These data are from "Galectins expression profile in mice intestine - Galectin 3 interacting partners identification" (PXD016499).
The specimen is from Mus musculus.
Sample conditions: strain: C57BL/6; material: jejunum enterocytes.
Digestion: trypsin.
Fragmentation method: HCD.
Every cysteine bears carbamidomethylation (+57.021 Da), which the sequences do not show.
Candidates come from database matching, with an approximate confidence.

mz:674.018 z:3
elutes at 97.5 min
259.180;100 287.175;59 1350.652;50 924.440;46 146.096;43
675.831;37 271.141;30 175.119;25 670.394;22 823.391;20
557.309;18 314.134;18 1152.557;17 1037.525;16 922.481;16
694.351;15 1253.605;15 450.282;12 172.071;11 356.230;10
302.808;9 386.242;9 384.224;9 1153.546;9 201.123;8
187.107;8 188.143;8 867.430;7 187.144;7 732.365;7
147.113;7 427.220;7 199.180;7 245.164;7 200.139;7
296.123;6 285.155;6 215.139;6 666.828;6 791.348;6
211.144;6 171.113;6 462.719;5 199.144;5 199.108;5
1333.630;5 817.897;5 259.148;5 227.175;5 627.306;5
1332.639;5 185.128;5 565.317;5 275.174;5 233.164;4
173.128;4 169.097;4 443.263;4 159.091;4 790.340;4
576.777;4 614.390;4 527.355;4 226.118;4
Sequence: (+26)-LFVGNLPTDITEEDFKR
Estimated confidence: strong
Modifications: an acetaldehyde adduct on the N-terminus
Theoretical neutral mass: 2019.0313 Da
Backbone bonds with an ion: 14 of 16
Organism: Mus musculus
Measured neutral mass: 2019.032 Da
Order taken from the database: L1-F2, F15-K16
Annotation:
259.180;100 [a2] 287.175;59 [b2] 1350.652;50 [y11] 924.440;46 [y7] 146.096;43 [?]
675.831;37 [y11²⁺] 271.141;30 [internal VGN] 175.119;25 [y1] 670.394;22 [b6] 823.391;20 [y6]
557.309;18 [b5] 314.134;18 [internal PTD] 1152.557;17 [y9] 1037.525;16 [y8] 922.481;16 [?]
694.351;15 [y5] 1253.605;15 [y10] 450.282;12 [y3] 172.071;11 [internal GN] 356.230;10 [?]
302.808;9 [?] 386.242;9 [b3] 384.224;9 [internal VGNL] 1153.546;9 [?] 201.123;8 [?]
187.107;8 [?] 188.143;8 [?] 867.430;7 [y15²⁺] 187.144;7 [internal IT-CO] 732.365;7 [y12²⁺]
147.113;7 [?] 427.220;7 [internal LPTD] 199.180;7 [?] 245.164;7 [?] 200.139;7 [?]
296.123;6 [internal PTD-H2O] 285.155;6 [internal GNL] 215.139;6 [internal IT] 666.828;6 [y11-H2O²⁺] 791.348;6 [?]
211.144;6 [internal LP] 171.113;6 [internal PT-CO] 462.719;5 [y7²⁺] 199.144;5 [?] 199.108;5 [internal PT]
1333.630;5 [y11-NH3] 817.897;5 [y14²⁺] 259.148;5 [?] 227.175;5 [?] 627.306;5 [y10²⁺]
1332.639;5 [y11-H2O] 185.128;5 [?] 565.317;5 [y4] 275.174;5 [?] 233.164;4 [?]
173.128;4 [?] 169.097;4 [?] 443.263;4 [b4] 159.091;4 [?] 790.340;4 [?]
576.777;4 [y9²⁺] 614.390;4 [?] 527.355;4 [?] 226.118;4 [?]